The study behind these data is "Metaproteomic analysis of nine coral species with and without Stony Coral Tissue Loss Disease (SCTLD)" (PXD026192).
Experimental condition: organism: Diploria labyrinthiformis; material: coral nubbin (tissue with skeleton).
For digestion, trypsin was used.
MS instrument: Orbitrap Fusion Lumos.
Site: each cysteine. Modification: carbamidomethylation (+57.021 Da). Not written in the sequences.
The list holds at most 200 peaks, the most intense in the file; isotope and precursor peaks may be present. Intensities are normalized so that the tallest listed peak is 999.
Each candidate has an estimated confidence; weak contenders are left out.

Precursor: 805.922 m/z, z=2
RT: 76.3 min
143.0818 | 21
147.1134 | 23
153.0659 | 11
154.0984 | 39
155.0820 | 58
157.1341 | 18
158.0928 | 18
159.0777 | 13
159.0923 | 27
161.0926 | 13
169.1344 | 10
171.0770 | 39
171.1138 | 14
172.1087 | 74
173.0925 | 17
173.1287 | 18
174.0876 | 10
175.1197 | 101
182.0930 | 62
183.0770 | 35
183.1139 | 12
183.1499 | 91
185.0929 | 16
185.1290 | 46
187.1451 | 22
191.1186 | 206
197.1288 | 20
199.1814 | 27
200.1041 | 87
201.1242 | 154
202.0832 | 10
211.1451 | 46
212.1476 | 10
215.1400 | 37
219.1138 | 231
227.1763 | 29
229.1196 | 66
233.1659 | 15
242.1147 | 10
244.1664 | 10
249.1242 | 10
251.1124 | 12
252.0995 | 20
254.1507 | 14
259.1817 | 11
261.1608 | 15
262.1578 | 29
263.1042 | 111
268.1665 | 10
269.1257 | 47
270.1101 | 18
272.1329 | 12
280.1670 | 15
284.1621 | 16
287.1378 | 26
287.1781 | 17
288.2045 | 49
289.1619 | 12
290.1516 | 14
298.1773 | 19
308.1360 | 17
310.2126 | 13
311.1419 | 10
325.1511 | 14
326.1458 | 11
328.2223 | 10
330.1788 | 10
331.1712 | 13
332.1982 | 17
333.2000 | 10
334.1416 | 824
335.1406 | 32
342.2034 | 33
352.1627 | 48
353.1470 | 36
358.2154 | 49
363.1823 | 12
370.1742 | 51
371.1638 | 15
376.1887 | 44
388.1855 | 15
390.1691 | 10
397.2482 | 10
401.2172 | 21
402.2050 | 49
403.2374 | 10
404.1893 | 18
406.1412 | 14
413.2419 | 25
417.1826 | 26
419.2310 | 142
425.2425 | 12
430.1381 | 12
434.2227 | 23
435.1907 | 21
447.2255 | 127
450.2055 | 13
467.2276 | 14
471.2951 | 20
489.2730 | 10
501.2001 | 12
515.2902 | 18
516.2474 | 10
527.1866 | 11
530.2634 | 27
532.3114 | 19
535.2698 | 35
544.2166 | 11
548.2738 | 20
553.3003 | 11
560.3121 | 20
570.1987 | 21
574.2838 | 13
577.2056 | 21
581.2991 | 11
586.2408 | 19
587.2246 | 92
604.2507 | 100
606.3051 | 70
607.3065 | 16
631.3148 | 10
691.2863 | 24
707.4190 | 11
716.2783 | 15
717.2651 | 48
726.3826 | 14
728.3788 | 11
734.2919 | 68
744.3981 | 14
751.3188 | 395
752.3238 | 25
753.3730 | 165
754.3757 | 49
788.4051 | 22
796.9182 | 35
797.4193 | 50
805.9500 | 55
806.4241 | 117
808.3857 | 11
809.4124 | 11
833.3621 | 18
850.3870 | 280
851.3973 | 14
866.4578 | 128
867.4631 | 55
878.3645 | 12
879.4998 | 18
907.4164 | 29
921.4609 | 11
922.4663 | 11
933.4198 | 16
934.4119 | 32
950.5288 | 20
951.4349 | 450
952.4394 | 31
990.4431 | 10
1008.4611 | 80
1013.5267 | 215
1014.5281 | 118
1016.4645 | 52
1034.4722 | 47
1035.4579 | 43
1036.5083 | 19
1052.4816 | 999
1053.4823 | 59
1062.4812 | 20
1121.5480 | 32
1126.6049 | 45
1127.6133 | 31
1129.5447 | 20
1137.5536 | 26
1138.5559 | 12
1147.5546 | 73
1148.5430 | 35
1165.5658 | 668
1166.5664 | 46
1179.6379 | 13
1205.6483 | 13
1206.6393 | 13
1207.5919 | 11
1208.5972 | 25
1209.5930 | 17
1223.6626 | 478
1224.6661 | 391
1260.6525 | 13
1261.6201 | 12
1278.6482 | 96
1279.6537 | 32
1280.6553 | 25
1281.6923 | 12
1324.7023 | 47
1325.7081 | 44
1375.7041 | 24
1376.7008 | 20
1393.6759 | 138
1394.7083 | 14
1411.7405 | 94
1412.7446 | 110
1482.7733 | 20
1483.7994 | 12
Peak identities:
ion	m/z
y1	175.12
y3	363.18
y4	434.22
y5	535.27
y6	606.31
y7	753.37
y8	866.46
y9	1013.53
y10	1126.60
y11	1223.66
y12	1324.70
y13	1411.74
y14	1482.77
b2	200.10
b3	287.14
b4	388.19
y1-NH3	158.09
y11-H2O	1205.65
y11-NH3	1206.64
y13-NH3	1394.71
b2-H2O	182.09
b2-NH3	183.08
b3-H2O	269.13
b3-NH3	270.11
b4-H2O	370.17
b4-NH3	371.16
b5-H2O	467.23
b6-NH3	581.30
a2	172.11
parent-H2O 2+	796.92
parent-NH3 2+	797.42
internal LFA	332.20
internal PIF	358.22
internal PIFL	471.30
y6 isotope	607.31
y7 isotope	754.38
y8 isotope	867.46
y9 isotope	1014.53
y10 isotope	1127.61
y11 isotope	1224.67
y12 isotope	1325.71
y13 isotope	1412.74
Ranked matches:
* QASTPIFLFATAGMR (0.99)
PTMs: none; Theoretical neutral mass: 1609.8286 Da; Backbone bonds with an ion: 13 of 14; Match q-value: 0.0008